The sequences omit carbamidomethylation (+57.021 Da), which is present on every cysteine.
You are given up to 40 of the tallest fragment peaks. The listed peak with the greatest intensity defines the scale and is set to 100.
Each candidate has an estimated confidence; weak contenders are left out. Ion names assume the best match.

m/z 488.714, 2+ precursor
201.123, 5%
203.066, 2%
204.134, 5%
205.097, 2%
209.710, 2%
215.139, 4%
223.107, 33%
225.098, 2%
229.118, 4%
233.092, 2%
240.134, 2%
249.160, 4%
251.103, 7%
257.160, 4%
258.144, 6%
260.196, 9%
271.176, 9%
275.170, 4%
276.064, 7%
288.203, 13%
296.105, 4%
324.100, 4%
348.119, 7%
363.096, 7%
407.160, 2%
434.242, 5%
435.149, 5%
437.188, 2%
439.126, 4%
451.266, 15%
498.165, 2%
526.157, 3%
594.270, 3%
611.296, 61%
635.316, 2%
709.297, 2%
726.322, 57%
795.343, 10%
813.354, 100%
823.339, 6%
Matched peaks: 288.203 -> y2 +IR; 451.266 -> y3 +Y; 611.296 -> y4 +C; 726.322 -> y5 +D; 813.354 -> y6 +S; 251.103 -> b2 +YS; 526.157 -> b4 +DC; 271.176 -> y2-17; 434.242 -> y3-17; 594.270 -> y4-17; 709.297 -> y5-17; 795.343 -> y6-18; 233.092 -> b2-18; 348.119 -> b3-18; 223.107 -> a2; 498.165 -> a4; 203.066 -> internal-SD; 276.064 -> internal-DC; 296.105 -> internal-CY-28; 324.100 -> internal-CY; 363.096 -> internal-SDC; 437.188 -> internal-CYI; 439.126 -> internal-DCY
Hits:
  YSDCYIR (99%)
Modifications: only the fixed ones | Formula: C42H61N11O14S | Share of listed intensity explained: 84% | Residues whose order the peaks leave open: I6-R7

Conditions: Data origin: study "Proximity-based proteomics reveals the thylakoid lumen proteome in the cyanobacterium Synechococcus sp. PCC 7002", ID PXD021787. Organisms in this study: Synechococcus sp. and Picosynechococcus sp. PCC 7002. Digestion of the proteins employed trypsin. These spectra were measured on Q Exactive HF-X. Where isotope peaks gave a fragment's charge, it was converted to its singly charged m/z.